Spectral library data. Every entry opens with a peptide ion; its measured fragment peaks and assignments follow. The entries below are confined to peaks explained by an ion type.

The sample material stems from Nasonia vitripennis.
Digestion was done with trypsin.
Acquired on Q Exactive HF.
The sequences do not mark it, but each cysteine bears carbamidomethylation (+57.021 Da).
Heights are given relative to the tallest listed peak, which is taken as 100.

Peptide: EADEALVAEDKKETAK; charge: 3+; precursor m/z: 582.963
129.102 20 y1-H2O
130.086 10 y1-NH3
147.112 13 y1
173.092 42 a2
183.076 36 b2-H2O
185.128 15 internal-AL
201.086 22 b2
217.081 16 internal-DE-CO
245.076 70 internal-DE
298.103 55 b3-H2O
316.113 59 b3
319.195 11 y3
410.229 10 y7^2
427.145 37 b4-H2O
429.195 11 internal-DEAL
448.239 10 y4
498.181 28 b5-H2O
501.262 15 y9-H2O^2
510.272 77 y9^2
550.794 13 y10-H2O^2
559.805 93 y10^2
576.332 12 y5
616.348 84 y11^2
651.865 100 y12^2
704.426 11 y6
707.380 22 y13-H2O^2
716.384 28 y13^2
773.901 40 y14^2
809.417 11 y15^2
819.457 20 y7
948.496 22 y8
1019.534 63 y9
Conf.: very strong

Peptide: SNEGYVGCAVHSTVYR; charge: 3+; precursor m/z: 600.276
129.102 100 internal-VG-CO
136.075 23 immonium Y
157.097 26 internal-VG
175.120 8 y1
185.055 16 b2-NH3
193.098 9 internal-GY-CO
202.082 43 b2
221.093 8 internal-GY
289.096 8 internal-GCA
314.096 11 b3-NH3
371.121 14 b4-NH3
381.698 8 y6^2
546.765 8 y9^2
575.275 48 y10^2
624.810 36 y11^2
625.320 57 y5
706.346 9 y12^2
734.854 14 y13^2
762.387 47 y6
799.365 11 y14^2
861.449 16 y7
932.492 16 y8
1149.543 29 y10
Conf.: very strong